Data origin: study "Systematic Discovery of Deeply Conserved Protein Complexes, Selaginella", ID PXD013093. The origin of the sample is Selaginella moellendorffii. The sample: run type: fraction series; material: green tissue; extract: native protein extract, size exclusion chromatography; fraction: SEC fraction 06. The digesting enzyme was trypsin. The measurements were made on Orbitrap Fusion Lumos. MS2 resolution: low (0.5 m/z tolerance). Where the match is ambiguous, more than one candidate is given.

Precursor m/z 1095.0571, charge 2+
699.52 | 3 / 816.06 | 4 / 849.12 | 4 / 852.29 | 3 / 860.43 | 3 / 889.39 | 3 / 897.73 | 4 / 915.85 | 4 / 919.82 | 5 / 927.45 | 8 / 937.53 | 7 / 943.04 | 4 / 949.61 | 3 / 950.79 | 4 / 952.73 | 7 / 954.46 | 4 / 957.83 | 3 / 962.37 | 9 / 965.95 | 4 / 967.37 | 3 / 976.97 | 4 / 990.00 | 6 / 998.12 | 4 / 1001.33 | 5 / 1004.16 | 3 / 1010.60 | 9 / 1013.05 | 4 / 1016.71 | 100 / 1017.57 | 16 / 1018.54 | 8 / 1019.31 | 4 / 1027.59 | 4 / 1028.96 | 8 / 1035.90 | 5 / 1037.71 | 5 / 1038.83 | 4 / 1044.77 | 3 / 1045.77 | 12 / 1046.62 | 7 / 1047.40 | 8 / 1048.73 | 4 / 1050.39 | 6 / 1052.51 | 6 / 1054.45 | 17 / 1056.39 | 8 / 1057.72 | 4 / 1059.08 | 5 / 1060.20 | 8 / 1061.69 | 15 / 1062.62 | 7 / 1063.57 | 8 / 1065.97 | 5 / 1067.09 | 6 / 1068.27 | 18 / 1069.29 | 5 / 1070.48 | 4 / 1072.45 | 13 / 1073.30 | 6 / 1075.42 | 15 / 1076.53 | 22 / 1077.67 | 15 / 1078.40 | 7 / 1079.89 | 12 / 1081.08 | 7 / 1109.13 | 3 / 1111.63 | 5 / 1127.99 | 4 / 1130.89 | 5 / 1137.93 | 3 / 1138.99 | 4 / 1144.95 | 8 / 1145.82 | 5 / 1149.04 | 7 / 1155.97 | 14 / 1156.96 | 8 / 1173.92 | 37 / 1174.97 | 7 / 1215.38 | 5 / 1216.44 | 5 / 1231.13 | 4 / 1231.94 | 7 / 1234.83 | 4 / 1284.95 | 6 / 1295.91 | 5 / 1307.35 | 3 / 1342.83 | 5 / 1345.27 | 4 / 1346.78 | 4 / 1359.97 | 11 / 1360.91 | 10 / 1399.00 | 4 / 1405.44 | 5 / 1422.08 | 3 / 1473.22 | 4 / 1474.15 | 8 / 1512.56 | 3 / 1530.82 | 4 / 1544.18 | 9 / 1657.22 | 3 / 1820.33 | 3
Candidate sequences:
  GGGPTYLAIQSQPPGSVM(ox)GSLR | 0.90
Modifications: oxidation on M18; Molecular formula: C94H153N27O31S; Theoretical neutral mass: 2188.0947 Da; Precursor mass error: +2.3 ppm; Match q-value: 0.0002; Precursor neutral mass: 2188.100 Da; Order not shown by the fragments: G1-T5, A8-I9, P14-R22
Identified fragments:
- b8-H2O, 699.52
- y9, 919.82
- y10, 1016.71
- y10 M+1, 1017.57
- b11, 1045.77
- b11 M+1, 1046.62
- y11, 1144.95
- b12-H2O, 1155.97
- b12-H2O M+1, 1156.96
- b12, 1173.92
- b12 M+1, 1174.97
- y12, 1231.94
- y13, 1359.97
- y13 M+1, 1360.91
- y15, 1544.18
- y16, 1657.22
- y17, 1820.33